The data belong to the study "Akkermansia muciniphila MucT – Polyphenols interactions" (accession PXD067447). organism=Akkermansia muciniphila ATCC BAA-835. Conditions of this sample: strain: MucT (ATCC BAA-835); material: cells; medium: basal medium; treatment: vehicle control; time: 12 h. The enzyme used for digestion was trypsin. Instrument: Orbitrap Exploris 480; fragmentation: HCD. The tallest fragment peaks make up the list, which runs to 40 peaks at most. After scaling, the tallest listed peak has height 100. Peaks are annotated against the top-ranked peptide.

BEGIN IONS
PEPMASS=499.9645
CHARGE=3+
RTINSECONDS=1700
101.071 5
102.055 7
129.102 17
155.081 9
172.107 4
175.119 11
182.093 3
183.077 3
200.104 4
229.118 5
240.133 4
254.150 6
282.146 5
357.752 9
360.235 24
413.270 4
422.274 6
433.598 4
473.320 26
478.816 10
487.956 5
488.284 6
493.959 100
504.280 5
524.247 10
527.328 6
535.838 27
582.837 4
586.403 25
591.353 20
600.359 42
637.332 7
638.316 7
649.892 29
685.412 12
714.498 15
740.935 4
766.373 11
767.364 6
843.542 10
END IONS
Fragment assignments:
175.119	y1
360.235	y3
473.320	y4
586.403	y5
714.498	y6
357.752	y6++
843.542	y7
422.274	y7++
478.816	y8++
535.838	y9++
600.359	y10++
649.892	y11++
433.598	y11+++
685.412	y12++
200.104	b2
413.270	y7-H2O++
527.328	y9-NH3++
591.353	y10-H2O++
182.093	b2-H2O
183.077	b2-NH3
282.146	b3-NH3
524.247	b5-H2O
637.332	b6-H2O
638.316	b6-NH3
766.373	b7-H2O
767.364	b7-NH3
504.280	b9-H2O++
101.071	a1
172.107	a2
493.959	precursor-H2O+++
229.118	int VE
102.055	imm E
Call: QAVENLEKLLGKR
P(correct): 99%
Modifications: none
Theoretical neutral mass: 1496.8675 Da
Share of listed intensity explained: 89%
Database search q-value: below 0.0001
Protein match: Alpha-2-macroglobulin domain protein (Amuc_1565, B2ULJ9)
Position in protein: 49-61
Taxon: Akkermansia muciniphila
Neutral mass: 1496.872 Da
Residues the ladder does not order: G11-K12